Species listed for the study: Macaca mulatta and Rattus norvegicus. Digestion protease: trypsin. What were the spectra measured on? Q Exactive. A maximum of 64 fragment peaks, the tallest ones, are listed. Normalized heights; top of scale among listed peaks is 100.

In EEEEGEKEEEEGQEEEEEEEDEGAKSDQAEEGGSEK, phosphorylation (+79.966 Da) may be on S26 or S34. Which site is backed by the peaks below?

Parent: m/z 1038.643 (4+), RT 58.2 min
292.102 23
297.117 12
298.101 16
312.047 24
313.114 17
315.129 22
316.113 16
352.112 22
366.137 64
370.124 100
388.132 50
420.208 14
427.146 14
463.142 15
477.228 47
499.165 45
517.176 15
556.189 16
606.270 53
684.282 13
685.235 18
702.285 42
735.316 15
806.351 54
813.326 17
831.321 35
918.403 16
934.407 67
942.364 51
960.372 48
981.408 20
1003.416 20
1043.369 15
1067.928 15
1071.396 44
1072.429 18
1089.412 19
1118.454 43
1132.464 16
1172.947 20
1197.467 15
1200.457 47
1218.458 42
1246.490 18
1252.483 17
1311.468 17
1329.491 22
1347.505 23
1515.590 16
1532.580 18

The modification must be on S26, not on S34, to fit y6 at 606.270, y8 at 806.351 and y9 at 934.407. It sits on S26: EEEEGEKEEEEGQEEEEEEEDEGAKS[+79.9663]DQAEEGGSEK.

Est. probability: 0.99
Fragment matches: 297.12 (EGQ-H2O internal) | 298.10 (EEG-H2O internal) | 315.13 (EGQ internal) | 316.11 (EEG internal) | 370.12 (b3-H2O) | 388.13 (b3) | 420.21 (y4) | 477.23 (y5) | 499.17 (b4-H2O) | 517.18 (b4) | 556.19 (b5-H2O) | 606.27 (y6) | 685.24 (b6-H2O) | 735.32 (y7) | 806.35 (y8) | 813.33 (b7-H2O) | 831.32 (b7) | 934.41 (y9) | 942.36 (b8-H2O) | 960.37 (b8) | 1003.42 (y19-H3PO4^2+) | 1067.93 (y20-H3PO4^2+) | 1071.40 (b9-H2O) | 1089.41 (b9) | 1118.45 (y11-H3PO4) | 1200.46 (b10-H2O) | 1218.46 (b10) | 1329.49 (b11-H2O) | 1347.51 (b11) | 1532.58 (b13)